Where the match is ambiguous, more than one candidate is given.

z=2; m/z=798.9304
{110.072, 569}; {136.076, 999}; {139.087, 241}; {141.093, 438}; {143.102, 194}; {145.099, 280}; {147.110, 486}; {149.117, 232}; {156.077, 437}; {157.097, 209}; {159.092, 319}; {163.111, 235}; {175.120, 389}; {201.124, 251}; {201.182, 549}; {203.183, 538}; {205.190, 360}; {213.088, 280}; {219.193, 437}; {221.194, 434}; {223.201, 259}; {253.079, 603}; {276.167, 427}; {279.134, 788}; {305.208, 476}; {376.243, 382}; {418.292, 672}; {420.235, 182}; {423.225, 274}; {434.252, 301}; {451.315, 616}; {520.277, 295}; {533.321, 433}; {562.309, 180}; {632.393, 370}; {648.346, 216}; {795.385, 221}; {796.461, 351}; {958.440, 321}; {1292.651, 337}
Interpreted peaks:
  175.120 y1
  376.243 b1
  562.309 b3
  136.076 immonium Y
Proposed sequence: (itraq8)-AADVADIVEYAR
P(correct): 25%
Other contenders: (itraq8)-VLDLSENSLM(ox)R, 10%

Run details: Taxonomy: Penaeus vannamei. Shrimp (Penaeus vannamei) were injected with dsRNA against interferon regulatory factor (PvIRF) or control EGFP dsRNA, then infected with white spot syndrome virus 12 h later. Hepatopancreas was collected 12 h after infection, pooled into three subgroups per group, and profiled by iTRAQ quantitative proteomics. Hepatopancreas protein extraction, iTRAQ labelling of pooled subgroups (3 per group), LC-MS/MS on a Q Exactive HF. The sample: material: hepatopancreas; treatment: white spot syndrome virus infection; time: 12 h post infection. Digestion protease: trypsin. Instrument | Q Exactive HF.